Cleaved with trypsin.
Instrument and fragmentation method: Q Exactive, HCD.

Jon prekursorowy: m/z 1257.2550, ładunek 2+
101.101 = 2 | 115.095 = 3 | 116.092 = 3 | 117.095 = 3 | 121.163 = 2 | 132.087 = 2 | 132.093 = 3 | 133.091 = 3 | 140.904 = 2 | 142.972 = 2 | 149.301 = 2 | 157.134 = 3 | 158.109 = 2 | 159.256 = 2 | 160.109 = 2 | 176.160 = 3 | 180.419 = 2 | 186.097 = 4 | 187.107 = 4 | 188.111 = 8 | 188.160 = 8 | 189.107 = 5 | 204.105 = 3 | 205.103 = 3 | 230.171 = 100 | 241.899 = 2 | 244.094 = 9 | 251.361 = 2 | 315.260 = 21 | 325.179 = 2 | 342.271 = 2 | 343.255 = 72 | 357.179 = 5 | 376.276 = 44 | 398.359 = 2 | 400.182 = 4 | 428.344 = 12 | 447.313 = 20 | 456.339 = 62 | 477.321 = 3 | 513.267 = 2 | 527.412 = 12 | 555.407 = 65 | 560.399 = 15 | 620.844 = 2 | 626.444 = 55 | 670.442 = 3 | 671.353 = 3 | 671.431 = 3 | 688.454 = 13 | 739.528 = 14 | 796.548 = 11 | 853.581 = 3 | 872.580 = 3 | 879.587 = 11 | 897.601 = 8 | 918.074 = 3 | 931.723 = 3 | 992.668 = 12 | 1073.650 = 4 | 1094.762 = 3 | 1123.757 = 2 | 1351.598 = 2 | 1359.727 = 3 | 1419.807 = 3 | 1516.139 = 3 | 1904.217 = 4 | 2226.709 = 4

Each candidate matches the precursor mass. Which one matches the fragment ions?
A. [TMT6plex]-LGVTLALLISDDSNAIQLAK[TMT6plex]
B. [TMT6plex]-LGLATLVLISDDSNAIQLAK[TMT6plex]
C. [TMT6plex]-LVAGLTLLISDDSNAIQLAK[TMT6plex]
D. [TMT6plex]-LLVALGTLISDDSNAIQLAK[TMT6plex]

D
In terms of matched b and y ions, the counts are 9 for A, 9 for B, 9 for C and 14 for D.

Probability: 99%
Peak labels:
230.171	cleaved tag
315.260	a1
343.255	b1
376.276	y1
428.344	a2
447.313	y2
456.339	b2
527.412	a3
555.407	b3
560.399	y3
626.444	b4
670.442	y4-H2O
671.431	y4-NH3
688.454	y4
739.528	b5
796.548	b6
872.580	y6
879.587	b7-H2O
897.601	b7
992.668	b8-H2O
1073.650	y8
1123.757	b9